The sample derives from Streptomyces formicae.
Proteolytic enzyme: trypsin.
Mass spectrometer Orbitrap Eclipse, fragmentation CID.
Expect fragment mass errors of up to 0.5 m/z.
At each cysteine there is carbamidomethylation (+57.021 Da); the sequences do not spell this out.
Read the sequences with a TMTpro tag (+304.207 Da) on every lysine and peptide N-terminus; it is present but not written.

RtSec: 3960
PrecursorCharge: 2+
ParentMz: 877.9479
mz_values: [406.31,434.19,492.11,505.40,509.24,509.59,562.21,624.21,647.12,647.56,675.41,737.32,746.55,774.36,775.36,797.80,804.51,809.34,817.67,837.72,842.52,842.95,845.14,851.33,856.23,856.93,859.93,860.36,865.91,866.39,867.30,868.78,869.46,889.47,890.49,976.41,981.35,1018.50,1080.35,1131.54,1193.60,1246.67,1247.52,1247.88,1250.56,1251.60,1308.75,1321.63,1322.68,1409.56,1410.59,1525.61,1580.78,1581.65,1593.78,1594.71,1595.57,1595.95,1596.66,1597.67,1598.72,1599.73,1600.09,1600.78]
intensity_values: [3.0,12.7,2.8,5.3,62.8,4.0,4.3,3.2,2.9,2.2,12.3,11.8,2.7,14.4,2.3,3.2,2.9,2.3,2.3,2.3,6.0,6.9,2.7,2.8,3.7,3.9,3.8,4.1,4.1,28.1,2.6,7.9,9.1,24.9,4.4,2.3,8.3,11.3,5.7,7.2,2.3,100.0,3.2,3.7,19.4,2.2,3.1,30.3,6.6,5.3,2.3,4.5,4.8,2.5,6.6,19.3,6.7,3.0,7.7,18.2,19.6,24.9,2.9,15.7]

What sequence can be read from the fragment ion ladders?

The precursor, m/z 877.9479 with charge state 2+, has neutral mass 1753.881 Da.

y ions read from the C-terminal end; the starting point is water plus a proton (19.018):
y? 509.24: +490.22 = a gap that this step does not resolve
y? 624.21: +114.97 = D
y? 737.32: +113.11 = L/I
y? 866.39: +129.07 = E
y? 981.35: +114.96 = D
y? 1193.60: +212.25 = a mass that would fit D + P, or L/I + V
y? 1250.56: +56.96 = G
y? 1321.63: +71.07 = A
Last y -> MH+ (whole peptide): 433.26 = E with the terminal +304.21

Beginning at a proton (1.007), read the b ions from the N-terminus:
b1 434.19: +433.18 = E with the terminal +304.21
b2 505.40: +71.21 = A
b3 562.21: +56.81 = G
b4 675.41: +113.20 = L/I
b5 774.36: +98.95 = V
b6 889.47: +115.11 = D
b7 1018.50: +129.03 = E
b8 1131.54: +113.04 = L/I
b9 1246.67: +115.13 = D
b10 1409.56: +162.89 = Y
b12 1580.78: +171.22 = a mass that would fit G + N
What remains between the final b ion and the whole peptide (MH+, less water)? 156.10 = R

That gives EAGLVDELDY[gap 171.22]R; these steps do not settle the rest. Each L may be isoleucine.

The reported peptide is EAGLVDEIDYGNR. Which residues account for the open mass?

GN accounts for the 171.22 gap (calc. 171.064).
Calculated mass 1753.881 Da; observed 1753.881 Da.

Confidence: 99%
Peak identities:
509.24 → y4
624.21 → y5
737.32 → y6
866.39 → y7
981.35 → y8
1193.60 → y10
1250.56 → y11
1321.63 → y12
434.19 → b1
505.40 → b2
562.21 → b3
675.41 → b4
774.36 → b5
889.47 → b6
1018.50 → b7
1131.54 → b8
1246.67 → b9
1409.56 → b10
1580.78 → b12
492.11 → y4-NH3
406.31 → a1
746.55 → a5
775.36 → b5 iso1
867.30 → y7 iso1
890.49 → b6 iso1
1247.52 → b9 iso1
1251.60 → y11 iso1
1322.68 → y12 iso1
1410.59 → b10 iso1
1581.65 → b12 iso1